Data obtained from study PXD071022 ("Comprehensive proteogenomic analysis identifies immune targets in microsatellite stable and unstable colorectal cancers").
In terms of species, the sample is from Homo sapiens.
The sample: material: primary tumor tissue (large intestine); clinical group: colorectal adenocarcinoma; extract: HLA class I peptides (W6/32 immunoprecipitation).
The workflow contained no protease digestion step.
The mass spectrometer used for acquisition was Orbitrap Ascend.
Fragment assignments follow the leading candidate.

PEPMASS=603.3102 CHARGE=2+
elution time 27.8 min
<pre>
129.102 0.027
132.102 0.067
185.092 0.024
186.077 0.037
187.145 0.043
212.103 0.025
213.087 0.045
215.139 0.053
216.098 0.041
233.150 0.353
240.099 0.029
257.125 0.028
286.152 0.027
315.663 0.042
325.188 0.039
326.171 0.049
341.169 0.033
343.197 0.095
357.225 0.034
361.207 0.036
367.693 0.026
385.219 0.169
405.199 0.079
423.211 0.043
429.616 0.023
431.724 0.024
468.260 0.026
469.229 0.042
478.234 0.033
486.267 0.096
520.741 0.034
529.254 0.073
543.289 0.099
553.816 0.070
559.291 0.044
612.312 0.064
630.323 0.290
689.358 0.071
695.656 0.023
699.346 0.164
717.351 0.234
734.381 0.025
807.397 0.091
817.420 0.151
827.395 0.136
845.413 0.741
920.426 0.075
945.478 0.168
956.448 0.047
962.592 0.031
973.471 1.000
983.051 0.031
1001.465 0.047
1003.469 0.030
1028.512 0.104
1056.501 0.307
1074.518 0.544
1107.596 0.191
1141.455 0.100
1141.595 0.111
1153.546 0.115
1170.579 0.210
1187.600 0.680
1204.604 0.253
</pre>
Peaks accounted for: 973.471 = b9 | 845.413 = b8 | 1074.518 = b10 | 233.150 = y2 | 1056.501 = b10-H2O | 630.323 = b6 | 717.351 = b7 | 385.219 = b3 | 945.478 = a9 | 699.346 = b7-H2O | 817.420 = a8 | 827.395 = b8-H2O | 543.289 = b5 | 486.267 = b4 | 343.197 = y3-H2O | 529.254 = b10-NH3^2+ | 689.358 = a7 | 132.102 = y1 | 612.312 = b6-H2O | 215.139 = y2-H2O | 956.448 = b9-NH3 | 423.211 = b8^2+ | 315.663 = b6^2+ | 216.098 = int SQ | 361.207 = y3 | 357.225 = a3 | 478.234 = b9-H2O^2+ | 257.125 = int QQ | 286.152 = b2 | 468.260 = b4-H2O
Candidate: REVTGSSQQTL
Chance of being right: 0.99
Could also be: none in contention
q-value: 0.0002